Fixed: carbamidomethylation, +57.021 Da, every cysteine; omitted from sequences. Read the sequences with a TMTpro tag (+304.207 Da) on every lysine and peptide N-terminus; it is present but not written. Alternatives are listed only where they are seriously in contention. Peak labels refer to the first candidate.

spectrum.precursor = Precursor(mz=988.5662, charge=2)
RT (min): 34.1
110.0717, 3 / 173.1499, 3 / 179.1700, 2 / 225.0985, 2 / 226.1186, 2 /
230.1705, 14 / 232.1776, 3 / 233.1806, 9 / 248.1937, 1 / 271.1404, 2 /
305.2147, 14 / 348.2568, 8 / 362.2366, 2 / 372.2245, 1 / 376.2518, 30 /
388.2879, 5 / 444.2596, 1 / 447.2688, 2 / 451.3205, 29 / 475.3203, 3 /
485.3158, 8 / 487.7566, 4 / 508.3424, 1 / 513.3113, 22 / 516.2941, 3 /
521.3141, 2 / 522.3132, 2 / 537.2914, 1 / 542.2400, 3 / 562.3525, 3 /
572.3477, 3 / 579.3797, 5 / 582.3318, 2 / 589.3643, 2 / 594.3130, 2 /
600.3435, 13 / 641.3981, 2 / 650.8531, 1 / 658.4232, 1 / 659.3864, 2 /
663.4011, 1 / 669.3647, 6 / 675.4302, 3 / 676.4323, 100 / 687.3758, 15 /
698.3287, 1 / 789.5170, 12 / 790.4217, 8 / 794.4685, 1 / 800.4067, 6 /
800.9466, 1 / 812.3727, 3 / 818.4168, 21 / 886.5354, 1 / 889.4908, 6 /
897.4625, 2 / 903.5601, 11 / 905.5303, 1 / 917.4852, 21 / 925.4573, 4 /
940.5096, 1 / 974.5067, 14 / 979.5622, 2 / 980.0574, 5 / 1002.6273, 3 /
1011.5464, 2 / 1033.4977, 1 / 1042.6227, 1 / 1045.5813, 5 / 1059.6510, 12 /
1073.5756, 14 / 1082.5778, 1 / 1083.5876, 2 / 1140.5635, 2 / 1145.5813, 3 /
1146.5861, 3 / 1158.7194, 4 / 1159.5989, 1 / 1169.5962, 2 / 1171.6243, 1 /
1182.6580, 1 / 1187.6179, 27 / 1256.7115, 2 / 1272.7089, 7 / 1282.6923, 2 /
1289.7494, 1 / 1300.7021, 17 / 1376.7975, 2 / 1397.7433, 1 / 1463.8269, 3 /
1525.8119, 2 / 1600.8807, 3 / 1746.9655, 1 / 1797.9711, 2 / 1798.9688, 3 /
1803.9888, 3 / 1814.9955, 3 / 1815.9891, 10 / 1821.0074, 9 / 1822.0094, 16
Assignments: 451.3205 (y1), 579.3797 (y2), 676.4323 (y3), 789.5170 (y4), 903.5601 (y5), 1002.6273 (y6), 1059.6510 (y7), 1158.7194 (y8), 1289.7494 (y9), 1376.7975 (y10), 1463.8269 (y11), 1600.8807 (y12), 800.9466 (y12 2+), 376.2518 (b1), 513.3113 (b2), 600.3435 (b3), 687.3758 (b4), 818.4168 (b5), 917.4852 (b6), 974.5067 (b7), 487.7566 (b7 2+), 1073.5756 (b8), 537.2914 (b8 2+), 1187.6179 (b9), 594.3130 (b9 2+), 1300.7021 (b10), 650.8531 (b10 2+), 1397.7433 (b11), 1525.8119 (b12), 562.3525 (y2-NH3), 658.4232 (y3-H2O), 886.5354 (y5-NH3), 1042.6227 (y7-NH3), 582.3318 (b3-H2O), 669.3647 (b4-H2O), 800.4067 (b5-H2O), 1282.6923 (b10-H2O), 348.2568 (a1), 485.3158 (a2), 572.3477 (a3), 790.4217 (a5), 889.4908 (a6), 1045.5813 (a8), 1272.7089 (a10), 979.5622 (prec-H2O 2+), 980.0574 (prec-NH3 2+), 225.0985 (int HS), 226.1186 (int PQ), 271.1404 (int GVN), 110.0717 (imm H), 305.2147 (cleaved tag)
Sequence: AHSSMVGVNLPQK - confident
Elemental formula: C74[13C]14H148N20[15N]4O24S
Calculated monoisotopic mass: 1975.1170 Da
Mass error: +0.4 ppm
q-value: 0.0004
Taxon: Homo sapiens
Residues whose order the peaks leave open: none

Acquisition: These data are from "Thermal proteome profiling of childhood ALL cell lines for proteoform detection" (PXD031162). The sample was obtained from Homo sapiens. Proteolysis was carried out with trypsin. Instrument used: Q Exactive HF. Fragmentation used: HCD.